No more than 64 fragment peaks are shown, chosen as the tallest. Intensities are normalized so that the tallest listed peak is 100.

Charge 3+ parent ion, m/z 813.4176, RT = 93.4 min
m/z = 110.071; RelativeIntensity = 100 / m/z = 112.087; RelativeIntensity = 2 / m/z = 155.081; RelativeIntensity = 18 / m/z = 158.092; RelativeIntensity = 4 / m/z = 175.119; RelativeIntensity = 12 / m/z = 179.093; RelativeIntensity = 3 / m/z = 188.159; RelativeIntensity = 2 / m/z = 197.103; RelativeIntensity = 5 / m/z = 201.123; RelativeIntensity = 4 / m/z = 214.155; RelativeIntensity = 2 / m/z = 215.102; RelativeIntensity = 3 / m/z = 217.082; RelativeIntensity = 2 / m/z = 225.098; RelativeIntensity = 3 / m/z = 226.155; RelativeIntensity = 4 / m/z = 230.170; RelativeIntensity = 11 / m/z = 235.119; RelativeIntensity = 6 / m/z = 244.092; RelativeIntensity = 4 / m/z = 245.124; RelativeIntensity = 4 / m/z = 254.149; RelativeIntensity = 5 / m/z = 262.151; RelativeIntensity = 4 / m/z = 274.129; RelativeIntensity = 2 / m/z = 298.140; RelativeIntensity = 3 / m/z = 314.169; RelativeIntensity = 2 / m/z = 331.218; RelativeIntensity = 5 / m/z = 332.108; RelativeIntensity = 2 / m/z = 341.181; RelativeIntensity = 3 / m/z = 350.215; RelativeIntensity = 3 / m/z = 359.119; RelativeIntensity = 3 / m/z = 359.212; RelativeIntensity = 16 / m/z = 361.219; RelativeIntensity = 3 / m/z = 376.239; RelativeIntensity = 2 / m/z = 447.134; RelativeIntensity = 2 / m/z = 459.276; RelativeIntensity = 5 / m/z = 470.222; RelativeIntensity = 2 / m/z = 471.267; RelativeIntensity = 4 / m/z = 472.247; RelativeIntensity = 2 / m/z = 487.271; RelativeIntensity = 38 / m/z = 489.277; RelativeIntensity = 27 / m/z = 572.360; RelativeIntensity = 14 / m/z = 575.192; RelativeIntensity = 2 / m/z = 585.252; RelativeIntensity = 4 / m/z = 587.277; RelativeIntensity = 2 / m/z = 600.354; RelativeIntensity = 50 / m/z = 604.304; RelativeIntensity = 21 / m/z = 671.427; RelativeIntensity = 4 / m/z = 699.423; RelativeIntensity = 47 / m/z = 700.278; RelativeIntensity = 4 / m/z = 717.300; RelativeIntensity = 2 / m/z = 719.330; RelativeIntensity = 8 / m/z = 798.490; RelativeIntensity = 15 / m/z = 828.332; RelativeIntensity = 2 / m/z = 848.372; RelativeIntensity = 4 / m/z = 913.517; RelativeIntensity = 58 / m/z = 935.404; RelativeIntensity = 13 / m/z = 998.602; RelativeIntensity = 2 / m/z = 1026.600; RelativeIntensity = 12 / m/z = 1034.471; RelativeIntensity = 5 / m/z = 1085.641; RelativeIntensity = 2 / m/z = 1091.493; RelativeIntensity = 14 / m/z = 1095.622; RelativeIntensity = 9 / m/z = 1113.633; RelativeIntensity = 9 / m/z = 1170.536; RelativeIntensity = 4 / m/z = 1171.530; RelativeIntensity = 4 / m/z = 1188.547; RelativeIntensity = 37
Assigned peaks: 175.119 is y1 +R | 262.151 is y2 +S | 361.219 is y3 +V | 489.277 is y4 +Q | 604.304 is y5 +D | 719.330 is y6 +D | 848.372 is y7 +E | 935.404 is y8 +S | 1034.471 is y9 +V | 1091.493 is y10 +G | 1188.547 is y11 +P | 359.212 is b1 +[+229.1629]-E | 487.271 is b2 +Q | 600.354 is b3 +I | 699.423 is b4 +V | 798.490 is b5 +V | 913.517 is b6 +D | 1026.600 is b7 +L | 1113.633 is b8 +S | 158.092 is y1-NH3 | 245.124 is y2-NH3 | 471.267 is y4-H2O | 472.247 is y4-NH3 | 587.277 is y5-NH3 | 1170.536 is y11-H2O | 1171.530 is y11-NH3 | 1095.622 is b8-H2O | 331.218 is a1 | 459.276 is a2 | 572.360 is a3 | 671.427 is a4 | 998.602 is a7 | 1085.641 is a8 | 155.081 is int. PG | 197.103 is int. SH-CO | 201.123 is int. LS | 215.102 is int. VD | 217.082 is int. SE | 225.098 is int. SH | 235.119 is int. HP | 244.092 is int. DQ | 254.149 is int. PGV | 314.169 is int. VVD | 332.108 is int. SED | 341.181 is int. PGVS | 359.119 is int. DDQ | 447.134 is int. SEDD | 470.222 is int. PGVSE | 585.252 is int. PGVSED | 110.071 is H immonium | 112.087 is R-NH3 immonium | 230.170 is intact tag
Top hit: [+229.1629]-EQIVVDLSHPGVSEDDQVSR - very high, 99%
Modified residues: a TMT 6/10/11-plex tag on the N-terminus | Formula: C100[13C]4H169N28[15N]O38 | Precursor mass error: +0.9 ppm | Organism: Homo sapiens | Precursor neutral mass: 2437.231 Da | Residues the ladder does not order: none

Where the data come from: Origin (species): Homo sapiens. The sample: strain: KKU-100; material: biliary tract cancer cells; extract: whole proteome. Digestion enzyme: trypsin. Acquisition instrument: Q Exactive.